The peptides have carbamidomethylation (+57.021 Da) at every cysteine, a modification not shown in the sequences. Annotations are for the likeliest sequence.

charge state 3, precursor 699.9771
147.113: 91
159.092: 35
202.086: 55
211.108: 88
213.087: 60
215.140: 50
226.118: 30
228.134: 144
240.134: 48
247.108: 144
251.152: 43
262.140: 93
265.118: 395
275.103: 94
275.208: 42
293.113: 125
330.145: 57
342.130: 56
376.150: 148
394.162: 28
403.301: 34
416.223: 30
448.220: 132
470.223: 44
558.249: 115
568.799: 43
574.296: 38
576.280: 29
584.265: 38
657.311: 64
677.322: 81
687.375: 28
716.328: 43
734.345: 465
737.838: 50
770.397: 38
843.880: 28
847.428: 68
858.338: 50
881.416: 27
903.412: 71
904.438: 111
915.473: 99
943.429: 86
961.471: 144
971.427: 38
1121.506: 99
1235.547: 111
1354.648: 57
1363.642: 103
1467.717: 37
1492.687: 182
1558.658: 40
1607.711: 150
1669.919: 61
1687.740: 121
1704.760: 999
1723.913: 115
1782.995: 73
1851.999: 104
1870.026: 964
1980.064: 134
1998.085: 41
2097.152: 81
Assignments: 147.11 [y1 +K]; 262.14 [y2 +D]; 448.22 [y3 +W]; 576.28 [y4 +Q]; 677.32 [y5 +T]; 734.35 [y6 +G]; 847.43 [y7 +I]; 961.47 [y9 +GG]; 1121.51 [y10 +C]; 1235.55 [y11 +N]; 1363.64 [y12 +K]; 1492.69 [y13 +E]; 1607.71 [y14 +D]; 1704.76 [y15 +P]; 903.41 [y16 2+ +T]; 293.11 [b2 +EY]; 394.16 [b3 +T]; 716.33 [y6-H2O]; 737.84 [y13-H2O 2+]; 1687.74 [y15-NH3]; 843.88 [y15-H2O 2+]; 275.10 [b2-H2O]; 376.15 [b3-H2O]; 265.12 [a2]; 213.09 [internal PD]; 228.13 [internal GGI]; 342.13 [internal PDE]; 470.22 [internal PDEK]; 584.27 [internal PDEKN]; 159.09 [imm. W]
Proposed peptide: EYTPDEKNCGGIGTQWDK
Chance of being right: 0.99
PTMs: only the fixed ones; Chemical formula: C89H132N24O33S; Calculated monoisotopic mass: 2096.9109 Da; Mass error: -0.7 ppm; Protein: Chitin-binding type-4 domain-containing protein (NEMVEDRAFT_v1g209103, A7SA41); Location: 52-69; Species: Nematostella vectensis; Observed mass: 2096.909 Da; Residues whose order the peaks leave open: E1-Y2

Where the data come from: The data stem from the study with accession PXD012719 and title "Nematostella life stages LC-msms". Source organism: Nematostella vectensis. The study compares proteomes, especially toxin abundances, across life stages of the sea anemone Nematostella vectensis. Unfertilized eggs (4 replicates) were re-run separately from other stages to avoid carry-over of abundant adult toxins, and one adult female sample was re-run for comparability with the earlier dataset. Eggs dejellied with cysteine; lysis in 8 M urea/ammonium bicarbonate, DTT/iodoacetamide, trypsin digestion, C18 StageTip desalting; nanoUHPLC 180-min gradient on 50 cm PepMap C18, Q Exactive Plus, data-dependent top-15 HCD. The sample was digested using trypsin. Charge deconvolution was applied to those fragments whose charge was readable.